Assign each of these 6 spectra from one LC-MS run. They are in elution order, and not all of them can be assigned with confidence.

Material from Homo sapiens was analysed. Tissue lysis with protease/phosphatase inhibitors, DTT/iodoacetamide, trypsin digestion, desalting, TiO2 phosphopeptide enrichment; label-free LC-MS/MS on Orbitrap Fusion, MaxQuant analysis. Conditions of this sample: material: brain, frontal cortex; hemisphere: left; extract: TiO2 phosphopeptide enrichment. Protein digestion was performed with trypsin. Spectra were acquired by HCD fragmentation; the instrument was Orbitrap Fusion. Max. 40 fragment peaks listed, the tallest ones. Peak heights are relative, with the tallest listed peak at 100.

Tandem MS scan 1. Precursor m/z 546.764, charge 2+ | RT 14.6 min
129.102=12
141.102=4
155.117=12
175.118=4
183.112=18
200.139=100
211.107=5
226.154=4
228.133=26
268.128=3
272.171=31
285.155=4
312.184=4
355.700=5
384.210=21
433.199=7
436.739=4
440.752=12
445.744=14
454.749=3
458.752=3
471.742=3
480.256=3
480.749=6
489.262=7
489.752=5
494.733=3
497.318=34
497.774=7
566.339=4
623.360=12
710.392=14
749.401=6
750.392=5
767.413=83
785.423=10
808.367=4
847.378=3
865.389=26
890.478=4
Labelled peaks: 175.12: y1 | 808.37: y7 | 865.39: y8 | 433.20: y8²⁺ | 228.13: b2 | 285.16: b3 | 710.39: y7-H3PO4 | 355.70: y7-H3PO4²⁺ | 767.41: y8-H3PO4 | 384.21: y8-H3PO4²⁺ | 211.11: b2-NH3 | 268.13: b3-NH3 | 200.14: a2 | 497.77: precursor-H3PO4²⁺
Sequence: LNGQS(+79.97)PGLAR [90%]
Mods: phosphorylation on S5; Backbone bonds with an ion: 3 of 9; Organism: Homo sapiens

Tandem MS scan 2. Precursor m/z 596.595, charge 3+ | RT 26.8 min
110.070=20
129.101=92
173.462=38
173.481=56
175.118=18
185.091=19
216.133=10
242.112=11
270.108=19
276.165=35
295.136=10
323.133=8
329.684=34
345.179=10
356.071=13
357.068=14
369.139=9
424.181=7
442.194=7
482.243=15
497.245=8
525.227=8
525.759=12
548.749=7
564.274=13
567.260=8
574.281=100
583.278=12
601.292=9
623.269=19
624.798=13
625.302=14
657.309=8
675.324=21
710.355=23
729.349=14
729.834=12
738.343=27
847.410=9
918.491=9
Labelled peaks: 175.12: y1 | 276.17: y2 | 329.68: y5²⁺ | 623.27: y10²⁺ | 270.11: b3 | 442.19: b5 | 497.25: y8-H3PO4²⁺ | 525.76: y9-H3PO4²⁺ | 574.28: y10-H3PO4²⁺ | 675.32: y12-H3PO4²⁺ | 323.13: b4-H2O | 424.18: b5-H2O | 525.23: b6-H2O | 242.11: a3 | 110.07: imm H
Sequence: (-17.03)-QASATTPGHES(+79.97)PRETR [99%]
Mods: cyclisation to pyroglutamate on the N-terminus and phosphorylation on S11; Backbone bonds with an ion: 6 of 15; Organism: Homo sapiens

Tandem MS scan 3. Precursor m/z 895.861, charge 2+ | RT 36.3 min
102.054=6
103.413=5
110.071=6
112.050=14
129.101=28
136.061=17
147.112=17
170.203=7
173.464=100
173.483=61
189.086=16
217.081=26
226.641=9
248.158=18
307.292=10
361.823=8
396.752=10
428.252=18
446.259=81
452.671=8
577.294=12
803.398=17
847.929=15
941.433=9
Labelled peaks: 147.11: y1 | 248.16: y2 | 446.26: y4 | 577.29: y5 | 803.40: y7 | 217.08: b2 | 129.10: y1-H2O | 428.25: y4-H2O | 189.09: a2 | 102.05: imm E
Sequence: SENSSTQSS(+79.97)PEMPTTK [55%]; or SENSSTQS(+79.97)SPEMPTTK [20%]; or SENSST(+79.97)QSSPEMPTTK [5%]; or SENSS(+79.97)TQSSPEMPTTK [5%]; or something unlisted [15%]
Same sequence; the site is what is uncertain.
Organism: Homo sapiens

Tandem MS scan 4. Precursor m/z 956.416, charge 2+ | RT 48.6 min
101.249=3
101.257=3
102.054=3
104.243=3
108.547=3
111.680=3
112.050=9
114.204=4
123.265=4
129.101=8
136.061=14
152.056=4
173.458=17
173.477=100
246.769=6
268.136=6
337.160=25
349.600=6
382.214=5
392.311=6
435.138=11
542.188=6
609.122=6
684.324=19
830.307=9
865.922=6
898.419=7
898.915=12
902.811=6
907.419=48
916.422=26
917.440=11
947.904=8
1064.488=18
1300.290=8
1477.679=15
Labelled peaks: 684.32: y6 | 1064.49: y10 | 1477.68: y14 | 268.14: b2 | 435.14: b3 | 337.16: b3-H3PO4 | 830.31: b7-H2O | 907.42: precursor-H3PO4²⁺ | 947.90: precursor-NH3²⁺
Sequence: (-17.03)-QRS(+79.97)PTQSPPADTSFSSR [90%]
Mods: cyclisation to pyroglutamate on the N-terminus and phosphorylation on S3; Backbone bonds with an ion: 4 of 16; Organism: Homo sapiens

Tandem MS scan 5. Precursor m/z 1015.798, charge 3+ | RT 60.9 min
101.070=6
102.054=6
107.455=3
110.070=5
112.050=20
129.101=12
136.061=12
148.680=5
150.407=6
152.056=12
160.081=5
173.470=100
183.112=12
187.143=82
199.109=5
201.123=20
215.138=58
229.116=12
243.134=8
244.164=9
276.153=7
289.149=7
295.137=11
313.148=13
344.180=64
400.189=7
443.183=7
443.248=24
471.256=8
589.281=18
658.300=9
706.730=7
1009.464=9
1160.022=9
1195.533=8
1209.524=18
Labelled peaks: 276.15: y2 | 589.28: y5 | 215.14: b2 | 344.18: b3 | 443.25: b4 | 129.10: y1-H2O | 658.30: y6-H3PO4 | 1160.02: y22-H3PO4²⁺ | 187.14: a2 | 183.11: internal VT-H2O | 199.11: internal TP | 201.12: internal VT | 229.12: internal EV | 243.13: internal LE | 295.14: internal PSQ-H2O | 313.15: internal PSQ | 101.07: imm Q | 102.05: imm E | 110.07: imm H
Sequence: TLEVVSPSQSVTGSAGHTPYYQS(+79.97)PTDEK [90%]
Mods: phosphorylation on S23; Backbone bonds with an ion: 5 of 27; Organism: Homo sapiens

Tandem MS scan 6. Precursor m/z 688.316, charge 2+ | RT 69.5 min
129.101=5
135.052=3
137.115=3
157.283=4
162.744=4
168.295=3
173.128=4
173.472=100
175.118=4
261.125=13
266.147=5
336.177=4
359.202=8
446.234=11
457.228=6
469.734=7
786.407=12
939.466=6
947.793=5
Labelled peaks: 175.12: y1 | 359.20: y3 | 446.23: y4 | 786.41: y8 | 336.18: y7-H2O²⁺
Sequence: (-17.03)-QPLTS(+79.97)PGSVSPSR [75%]; or (-17.03)-QPLT(+79.97)SPGSVSPSR [10%]
Same sequence; the site is what is uncertain.
Organism: Homo sapiens